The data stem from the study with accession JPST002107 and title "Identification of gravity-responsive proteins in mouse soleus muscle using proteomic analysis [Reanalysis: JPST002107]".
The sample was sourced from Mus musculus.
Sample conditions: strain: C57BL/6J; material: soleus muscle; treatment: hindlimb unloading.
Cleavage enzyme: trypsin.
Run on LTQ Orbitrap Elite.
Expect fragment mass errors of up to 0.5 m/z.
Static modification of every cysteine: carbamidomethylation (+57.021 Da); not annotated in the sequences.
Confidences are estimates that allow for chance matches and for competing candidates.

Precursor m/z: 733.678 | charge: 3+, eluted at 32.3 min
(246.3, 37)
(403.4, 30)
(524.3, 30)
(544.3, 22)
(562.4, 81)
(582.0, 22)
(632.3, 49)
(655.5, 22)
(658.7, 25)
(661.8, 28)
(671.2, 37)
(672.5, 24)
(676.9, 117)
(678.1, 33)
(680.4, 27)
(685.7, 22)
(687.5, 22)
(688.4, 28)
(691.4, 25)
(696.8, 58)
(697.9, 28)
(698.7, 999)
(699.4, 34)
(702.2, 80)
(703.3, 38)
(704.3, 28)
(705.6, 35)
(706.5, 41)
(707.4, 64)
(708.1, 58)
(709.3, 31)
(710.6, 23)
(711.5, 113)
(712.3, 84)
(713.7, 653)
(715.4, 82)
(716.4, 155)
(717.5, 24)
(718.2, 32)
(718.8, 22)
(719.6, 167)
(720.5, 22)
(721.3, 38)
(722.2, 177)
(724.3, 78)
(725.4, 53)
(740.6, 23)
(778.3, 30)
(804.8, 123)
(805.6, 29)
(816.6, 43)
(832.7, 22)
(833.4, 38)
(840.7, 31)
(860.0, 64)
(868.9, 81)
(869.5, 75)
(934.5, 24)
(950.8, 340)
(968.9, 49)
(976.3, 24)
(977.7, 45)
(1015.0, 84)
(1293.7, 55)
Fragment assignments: 246.3 is y2, 934.5 is y8, 524.3 is y9^2, 632.3 is y11^2, 804.8 is y14^2, 868.9 is y15^2, 950.8 is y16^2, 1015.0 is y17^2, 676.9 is y17^3, 721.3 is b5, 977.7 is b16^2
Candidates, best first:
  [Carbamyl]-QKYEESQSELESSQKEAR 55%
  QK[Carbamyl]YEESQSELESSQKEAR 30%
  something else 15%